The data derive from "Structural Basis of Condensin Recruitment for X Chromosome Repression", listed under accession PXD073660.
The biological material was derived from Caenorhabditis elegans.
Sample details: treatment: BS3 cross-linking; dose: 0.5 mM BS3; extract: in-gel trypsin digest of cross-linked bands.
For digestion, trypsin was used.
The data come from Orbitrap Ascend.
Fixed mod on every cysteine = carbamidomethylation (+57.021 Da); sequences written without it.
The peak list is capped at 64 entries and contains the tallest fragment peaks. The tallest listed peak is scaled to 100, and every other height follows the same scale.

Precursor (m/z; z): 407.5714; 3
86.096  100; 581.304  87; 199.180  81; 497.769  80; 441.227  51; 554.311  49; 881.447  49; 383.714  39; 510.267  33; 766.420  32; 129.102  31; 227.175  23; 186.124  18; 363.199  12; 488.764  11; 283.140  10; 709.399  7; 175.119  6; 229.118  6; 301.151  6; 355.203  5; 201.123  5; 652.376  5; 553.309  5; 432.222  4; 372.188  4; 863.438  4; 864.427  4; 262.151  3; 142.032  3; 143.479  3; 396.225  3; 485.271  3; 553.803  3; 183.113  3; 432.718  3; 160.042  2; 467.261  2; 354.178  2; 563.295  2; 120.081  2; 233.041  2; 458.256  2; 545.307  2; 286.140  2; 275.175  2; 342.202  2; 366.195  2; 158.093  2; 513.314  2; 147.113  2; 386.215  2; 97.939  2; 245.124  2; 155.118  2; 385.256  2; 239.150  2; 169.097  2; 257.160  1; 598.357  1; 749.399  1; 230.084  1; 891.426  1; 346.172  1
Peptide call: ILIDGKAFTSR [99%]
Modified residues: none
Formula: C55H93N15O16
Precursor mass error: -0.1 ppm
Intensity explained: 88%
Bonds covered: 10 of 10
From protein: Mitotic chromosome and X-chromosome-associated protein mix-1 (mix-1, Q09591)
Location: 569-579
Stretches of unproven order: none
What each peak is: 86.096 Imm-L/I | 120.081 Imm-F | 158.093 y1-NH3 | 175.119 y1 | 186.124 internal GK | 199.180 a2 | 201.123 internal ID-CO | 227.175 b2 | 229.118 internal ID | 245.124 y2-NH3 | 257.160 internal GKA | 262.151 y2 | 286.140 internal IDG | 301.151 internal DGK | 342.202 internal LID | 346.172 y3-NH3 | 355.203 y6 2+ | 363.199 y3 | 372.188 internal DGKA | 383.714 y7 2+ | 432.222 y8-H2O 2+ | 432.718 y8-NH3 2+ | 441.227 y8 2+ | 488.764 y9-H2O 2+ | 497.769 y9 2+ | 510.267 y4 | 545.307 y10-H2O 2+ | 554.311 y10 2+ | 563.295 y5-H2O | 581.304 y5 | 709.399 y6 | 749.399 y7-NH3 | 766.420 y7 | 863.438 y8-H2O | 864.427 y8-NH3 | 881.447 y8